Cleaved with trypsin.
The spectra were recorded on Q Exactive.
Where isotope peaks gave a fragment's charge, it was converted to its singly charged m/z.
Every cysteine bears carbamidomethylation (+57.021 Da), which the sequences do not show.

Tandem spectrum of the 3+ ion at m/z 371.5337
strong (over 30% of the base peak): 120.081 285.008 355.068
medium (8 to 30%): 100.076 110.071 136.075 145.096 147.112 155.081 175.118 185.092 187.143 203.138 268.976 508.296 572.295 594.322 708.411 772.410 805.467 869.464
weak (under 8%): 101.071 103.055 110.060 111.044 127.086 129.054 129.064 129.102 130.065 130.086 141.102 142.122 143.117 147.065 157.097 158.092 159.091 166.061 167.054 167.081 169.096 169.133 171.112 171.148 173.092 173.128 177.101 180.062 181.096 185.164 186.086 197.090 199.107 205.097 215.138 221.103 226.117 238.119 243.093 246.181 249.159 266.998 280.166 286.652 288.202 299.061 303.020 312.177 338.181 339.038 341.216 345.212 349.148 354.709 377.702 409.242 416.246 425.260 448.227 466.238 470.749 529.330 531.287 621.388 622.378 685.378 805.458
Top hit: ATAPSIHM(ox)IR
Confidence in the match: firm
Modified residues: oxidation on M8 | Chemical formula: C47H81N15O14S | Calculated monoisotopic mass: 1111.5808 Da | Precursor mass error: -1.4 ppm | Explained intensity: 28% | Backbone bonds with an ion: 7 of 9 | Order taken from the database: A1-T2, H7-M8
What each peak is: 508.296 -> y(4)-64, 869.464 -> y(7), 145.096 -> a(2), 708.411 -> y(6)-64, 155.081 -> b(2)-18, 175.118 -> y(1), 772.410 -> y(6), 805.467 -> y(7)-64, 572.295 -> y(4), 110.071 -> immonium H, 173.092 -> b(2), 286.652 -> y(4)(2+), 685.378 -> y(5), 226.117 -> b(3)-18, 288.202 -> y(2), 338.181 -> int SIH, 158.092 -> y(1)-17, 470.749 -> y(8)(2+), 377.702 -> y(6)-18(2+)